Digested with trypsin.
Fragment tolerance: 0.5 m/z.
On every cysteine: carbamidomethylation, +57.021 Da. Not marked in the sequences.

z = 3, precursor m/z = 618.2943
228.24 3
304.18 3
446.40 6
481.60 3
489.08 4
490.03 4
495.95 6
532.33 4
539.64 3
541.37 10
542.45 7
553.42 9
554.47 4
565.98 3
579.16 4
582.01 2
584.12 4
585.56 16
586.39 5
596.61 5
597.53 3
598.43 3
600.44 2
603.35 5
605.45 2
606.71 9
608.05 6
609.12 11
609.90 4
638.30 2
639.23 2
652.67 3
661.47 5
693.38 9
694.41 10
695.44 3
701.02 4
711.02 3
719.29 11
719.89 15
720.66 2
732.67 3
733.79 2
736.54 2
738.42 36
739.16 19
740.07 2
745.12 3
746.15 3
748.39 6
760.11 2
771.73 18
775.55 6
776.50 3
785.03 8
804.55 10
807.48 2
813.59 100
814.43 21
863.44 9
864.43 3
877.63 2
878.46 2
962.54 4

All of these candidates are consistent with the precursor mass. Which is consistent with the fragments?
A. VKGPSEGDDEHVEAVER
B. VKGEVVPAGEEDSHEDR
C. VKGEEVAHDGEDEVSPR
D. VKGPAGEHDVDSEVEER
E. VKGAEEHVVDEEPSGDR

It's D: VKGPAGEHDVDSEVEER. How many b and y ions does each candidate match? 10 for A, 6 for B, 6 for C, 23 for D and 7 for E.

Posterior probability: 99%
Explained peaks: y2 = 304.18 | y4 = 532.33 | y6 = 748.39 | y7 = 863.44 | y8 = 962.54 | y12^2+ = 701.02 | y13^2+ = 736.54 | y14^2+ = 785.03 | y15^2+ = 813.59 | y16^2+ = 877.63 | y16^3+ = 585.56 | b2 = 228.24 | b9^2+ = 446.40 | b10^2+ = 495.95 | b11^2+ = 553.42 | b14^2+ = 711.02 | y15-H2O^2+ = 804.55 | y7 M+1 = 864.43